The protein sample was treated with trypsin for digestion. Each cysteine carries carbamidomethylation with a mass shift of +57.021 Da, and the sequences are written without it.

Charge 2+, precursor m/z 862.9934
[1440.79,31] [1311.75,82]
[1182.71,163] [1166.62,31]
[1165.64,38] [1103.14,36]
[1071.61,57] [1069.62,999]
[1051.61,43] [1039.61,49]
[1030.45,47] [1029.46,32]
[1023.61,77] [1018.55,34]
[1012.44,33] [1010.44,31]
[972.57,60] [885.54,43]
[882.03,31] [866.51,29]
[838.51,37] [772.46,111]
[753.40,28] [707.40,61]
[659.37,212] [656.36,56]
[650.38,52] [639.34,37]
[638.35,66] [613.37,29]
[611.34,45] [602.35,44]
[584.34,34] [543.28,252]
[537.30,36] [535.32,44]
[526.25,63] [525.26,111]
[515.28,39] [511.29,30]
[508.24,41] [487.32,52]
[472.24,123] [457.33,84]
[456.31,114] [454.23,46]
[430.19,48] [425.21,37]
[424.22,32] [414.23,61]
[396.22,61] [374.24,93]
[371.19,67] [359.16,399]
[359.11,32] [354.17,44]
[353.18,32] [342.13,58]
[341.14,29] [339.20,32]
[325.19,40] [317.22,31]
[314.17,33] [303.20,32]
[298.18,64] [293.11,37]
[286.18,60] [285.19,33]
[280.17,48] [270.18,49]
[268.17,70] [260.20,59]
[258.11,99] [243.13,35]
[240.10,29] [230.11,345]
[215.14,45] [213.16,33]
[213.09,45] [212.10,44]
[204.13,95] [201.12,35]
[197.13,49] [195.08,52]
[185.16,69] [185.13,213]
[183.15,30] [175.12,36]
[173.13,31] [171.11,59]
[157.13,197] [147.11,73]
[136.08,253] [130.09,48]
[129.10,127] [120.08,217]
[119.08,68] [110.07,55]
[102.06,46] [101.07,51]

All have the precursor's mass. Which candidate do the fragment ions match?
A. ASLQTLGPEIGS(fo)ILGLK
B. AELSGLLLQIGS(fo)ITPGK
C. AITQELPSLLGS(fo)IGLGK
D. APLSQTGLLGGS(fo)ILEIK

Candidate C: AITQELPSLLGS(fo)IGLGK.

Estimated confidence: fairly high
Annotated peaks: imm Q (101.07), imm E (102.06), y1-H2O (129.10), y1-NH3 (130.09), y1 (147.11), a2 (157.13), internal LG (171.11), internal SL-CO (173.13), b2 (185.13), internal IT-H2O (197.13), internal SL (201.12), y2 (204.13), internal TQ-H2O (212.10), internal IT (215.14), internal TQ (230.11), internal QE-H2O (240.10), internal EL (243.13), internal QE (258.11), b3-H2O (268.17), internal LPS-H2O (280.17), b3 (286.18), internal LPS (298.18), y3 (317.22), internal TQE-H2O (341.14), internal QEL-H2O (353.18), internal TQE (359.16), internal QEL (371.19), y4 (374.24), b4-H2O (396.22), b4 (414.23), internal ITQE (472.24), y5 (487.32), a5 (515.28), b5-H2O (525.26), b5-NH3 (526.25), y11++ (535.32), b5 (543.28), y6-H2O (584.34), y6 (602.35), b6-H2O (638.35), b6-NH3 (639.34), b6 (656.36), y7 (659.37), b7 (753.40), y8 (772.46), y9 (885.54), y10 (972.57), y11-H2O (1051.61), y11 (1069.62), y12 (1182.71), y13 (1311.75)